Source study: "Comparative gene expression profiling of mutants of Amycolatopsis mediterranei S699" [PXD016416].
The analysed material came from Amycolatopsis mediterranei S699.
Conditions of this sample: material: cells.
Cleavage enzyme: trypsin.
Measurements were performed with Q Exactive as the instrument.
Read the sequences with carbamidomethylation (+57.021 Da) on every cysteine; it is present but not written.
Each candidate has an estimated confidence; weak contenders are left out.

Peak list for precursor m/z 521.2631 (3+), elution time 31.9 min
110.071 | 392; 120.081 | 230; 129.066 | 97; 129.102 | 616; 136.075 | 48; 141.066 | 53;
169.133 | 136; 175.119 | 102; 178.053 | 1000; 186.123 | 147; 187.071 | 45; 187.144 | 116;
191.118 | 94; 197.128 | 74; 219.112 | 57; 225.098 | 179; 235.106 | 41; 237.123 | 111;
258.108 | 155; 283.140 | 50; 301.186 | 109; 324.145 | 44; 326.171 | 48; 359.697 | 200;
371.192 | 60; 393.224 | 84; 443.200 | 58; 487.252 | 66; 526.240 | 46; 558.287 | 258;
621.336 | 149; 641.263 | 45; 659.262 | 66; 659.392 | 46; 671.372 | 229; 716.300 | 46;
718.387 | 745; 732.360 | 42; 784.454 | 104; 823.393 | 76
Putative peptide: HSFATDGKPVEFAR (firm, 99%)
Modified residues: none; Share of listed intensity explained: 37%; Bonds covered: 7 of 13; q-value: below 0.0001; Neutral mass: 1560.767 Da; Residues the ladder does not order: H1-S2, F3-A4, T5-G7, V10-E11, F12-A13
Identified fragments:
mz,ion
110.071,H immonium
120.081,F immonium
175.119,y1
225.098,b2
326.171,internal PVE
359.697,y6++
393.224,y3
443.200,b4
526.240,b5-H2O
621.336,y5
641.263,b6-H2O
716.300,b7
718.387,y6